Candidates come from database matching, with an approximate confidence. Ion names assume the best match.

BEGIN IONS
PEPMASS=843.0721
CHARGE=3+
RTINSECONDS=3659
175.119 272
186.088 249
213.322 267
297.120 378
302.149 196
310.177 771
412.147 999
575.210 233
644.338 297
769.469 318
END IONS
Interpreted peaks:
y2 +YK	310.177
b3 +(pyro)-QGQ	297.120
b4 +D	412.147
b5 +Y	575.210
y6-NH3	769.469
int GQ	186.088
Best candidate: (pyro)-QGQDYYLKPM(ox)NC(cam)PM(ox)HILIYK
Match confidence: toss-up

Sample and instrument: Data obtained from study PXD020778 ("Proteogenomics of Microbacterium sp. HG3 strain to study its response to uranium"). Species sampled: Microbacterium sp. Sample details: strain: HG3. Digested with trypsin. What were the spectra measured on? Q Exactive HF.